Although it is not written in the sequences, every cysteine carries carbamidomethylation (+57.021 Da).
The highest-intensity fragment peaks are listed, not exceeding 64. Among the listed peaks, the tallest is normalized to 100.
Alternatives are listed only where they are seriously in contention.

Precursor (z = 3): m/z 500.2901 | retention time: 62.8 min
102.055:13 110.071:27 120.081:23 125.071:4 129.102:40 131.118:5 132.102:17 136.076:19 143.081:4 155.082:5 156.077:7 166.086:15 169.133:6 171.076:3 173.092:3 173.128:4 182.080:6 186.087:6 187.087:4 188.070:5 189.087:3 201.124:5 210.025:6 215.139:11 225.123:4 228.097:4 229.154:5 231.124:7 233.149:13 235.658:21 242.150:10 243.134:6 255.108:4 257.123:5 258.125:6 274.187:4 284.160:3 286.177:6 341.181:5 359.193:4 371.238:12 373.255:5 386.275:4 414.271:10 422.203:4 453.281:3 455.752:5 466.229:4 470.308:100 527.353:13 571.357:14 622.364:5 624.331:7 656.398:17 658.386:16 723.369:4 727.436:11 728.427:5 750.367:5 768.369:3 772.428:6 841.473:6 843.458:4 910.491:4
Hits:
- KTALLEANSTPVRV (prob. 0.99)
Chemical formula: C65H115N19O21 | Calculated monoisotopic mass: 1497.8515 Da | Share of listed intensity explained: 50% | Source protein: Isoform 2 of Pleckstrin homology domain-containing family B member 1 (PLEKHB1, Q9UF11-2) | Protein positions: 120-133 | Species: Homo sapiens | Observed mass: 1497.848 Da | Termini: one end was not made by the enzyme | Order not shown by the fragments: K1-L4, R13-V14
Marked peaks:
102.055 13 imm E
110.071 27 unknown
120.081 23 unknown
125.071 4 unknown
129.102 40 unknown
131.118 5 unknown
132.102 17 unknown
136.076 19 unknown
143.081 4 unknown
155.082 5 internal-TA-H2O
156.077 7 unknown
166.086 15 unknown
169.133 6 unknown
171.076 3 internal-ST-H2O
173.092 3 internal-TA
173.128 4 unknown
182.080 6 unknown
186.087 6 internal-AN
187.087 4 unknown
188.070 5 unknown
189.087 3 internal-ST
201.124 5 unknown
210.025 6 unknown
215.139 11 internal-LE-CO
225.123 4 internal-LE-H2O
228.097 4 unknown
229.154 5 unknown
231.124 7 unknown
233.149 13 unknown
235.658 21 y4++
242.150 10 unknown
243.134 6 internal-LE
255.108 4 unknown
257.123 5 unknown
258.125 6 unknown
274.187 4 y2+
284.160 3 b3-NH3+
286.177 6 y5++
341.181 5 unknown
359.193 4 unknown
371.238 12 unknown
373.255 5 y3+
386.275 4 a4+
414.271 10 b4+
422.203 4 unknown
453.281 3 y4-NH3+
455.752 5 b9-H2O++
466.229 4 unknown
470.308 100 y4+
527.353 13 b5+
571.357 14 y5+
622.364 5 unknown
624.331 7 unknown
656.398 17 b6+
658.386 16 y6+
723.369 4 unknown
727.436 11 b7+
728.427 5 unknown
750.367 5 unknown
768.369 3 unknown
772.428 6 y7+
841.473 6 b8+
843.458 4 y8+
910.491 4 b9-H2O+

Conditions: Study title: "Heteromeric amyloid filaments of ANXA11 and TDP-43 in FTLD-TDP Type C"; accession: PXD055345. This sample is of Homo sapiens origin. The sample: material: prefrontal cortex, sarkosyl-insoluble filament extract; clinical group: FTLD-TDP type C; extract: sarkosyl-insoluble, chymotrypsin digest; fraction: 1. The peptides come from proteins digested with chymotrypsin. MS2 spectra: HCD, acquired on Q Exactive Plus.